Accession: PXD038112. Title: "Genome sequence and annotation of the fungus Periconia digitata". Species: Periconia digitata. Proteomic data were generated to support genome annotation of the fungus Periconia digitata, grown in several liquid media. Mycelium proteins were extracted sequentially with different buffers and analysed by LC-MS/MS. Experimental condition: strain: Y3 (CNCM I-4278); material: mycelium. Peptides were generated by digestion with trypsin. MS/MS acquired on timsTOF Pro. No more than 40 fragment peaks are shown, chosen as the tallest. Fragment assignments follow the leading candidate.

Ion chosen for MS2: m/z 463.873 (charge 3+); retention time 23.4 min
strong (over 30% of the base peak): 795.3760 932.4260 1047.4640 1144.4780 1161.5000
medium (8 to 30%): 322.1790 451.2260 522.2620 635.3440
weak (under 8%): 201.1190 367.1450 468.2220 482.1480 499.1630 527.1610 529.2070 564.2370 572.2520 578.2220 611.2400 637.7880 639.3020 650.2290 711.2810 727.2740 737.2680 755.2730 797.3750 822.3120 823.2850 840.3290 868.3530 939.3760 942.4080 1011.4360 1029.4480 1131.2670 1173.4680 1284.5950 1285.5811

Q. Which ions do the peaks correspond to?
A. 1161.5000 is y(9); 795.3760 is y(6); 932.4260 is y(7); 1144.4780 is y(9)-17; 1047.4640 is y(8); 522.2620 is y(4); 635.3440 is y(5); 451.2260 is y(3); 637.7880 is y(10)(2+); 572.2520 is y(9)-18(2+); 755.2730 is b(6); 527.1610 is NDHC[+57.0215] internal; 1029.4480 is y(8)-18; 727.2740 is a(6); 868.3530 is b(7); 578.2220 is b(5)-17; 201.1190 is a(2); 737.2680 is b(6)-18

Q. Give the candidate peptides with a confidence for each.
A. DLNDHC[+57.0215]LAEFR
Confidence in the match: near certain

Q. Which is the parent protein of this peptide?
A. CHCH domain-containing protein (PDIGIT_LOCUS4181, A0A9W4XGL2), residues 117 to 127.

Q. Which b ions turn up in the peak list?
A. b6 and b7.